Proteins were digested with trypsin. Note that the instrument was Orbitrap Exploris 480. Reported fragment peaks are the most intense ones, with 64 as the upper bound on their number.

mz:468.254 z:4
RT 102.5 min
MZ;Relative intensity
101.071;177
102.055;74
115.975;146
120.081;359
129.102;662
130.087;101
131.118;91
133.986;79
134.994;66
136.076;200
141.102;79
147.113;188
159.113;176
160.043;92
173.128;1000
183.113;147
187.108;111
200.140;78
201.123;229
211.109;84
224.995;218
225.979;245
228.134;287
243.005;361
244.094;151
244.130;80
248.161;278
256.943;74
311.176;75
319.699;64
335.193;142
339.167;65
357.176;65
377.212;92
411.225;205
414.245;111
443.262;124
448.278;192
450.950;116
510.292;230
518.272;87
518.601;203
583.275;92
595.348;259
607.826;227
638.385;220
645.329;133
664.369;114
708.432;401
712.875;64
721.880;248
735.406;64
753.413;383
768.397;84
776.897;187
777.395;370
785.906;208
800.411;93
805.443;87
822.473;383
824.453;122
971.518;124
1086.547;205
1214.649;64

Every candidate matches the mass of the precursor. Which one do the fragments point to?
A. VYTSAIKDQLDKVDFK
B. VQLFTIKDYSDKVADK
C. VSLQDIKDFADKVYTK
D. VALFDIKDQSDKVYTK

C
In terms of matched b and y ions, the counts are 1 for A, 2 for B, 17 for C and 8 for D.

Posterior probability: 99%
Peak annotations:
* 147.113 = y1
* 248.161 = y2
* 411.225 = y3
* 510.292 = y4
* 638.385 = y5
* 319.699 = y5²⁺
* 753.413 = y6
* 377.212 = y6²⁺
* 824.453 = y7
* 971.518 = y8
* 1086.547 = y9
* 1214.649 = y10
* 607.826 = y10²⁺
* 664.369 = y11²⁺
* 721.880 = y12²⁺
* 785.906 = y13²⁺
* 187.108 = b2
* 129.102 = y1-H2O
* 130.087 = y1-NH3
* 735.406 = y6-H2O
* 712.875 = y12-H2O²⁺
* 776.897 = y13-H2O²⁺
* 777.395 = y13-NH3²⁺
* 159.113 = a2
* 357.176 = int. LQD
* 101.071 = imm Q
* 120.081 = imm F
* 136.076 = imm Y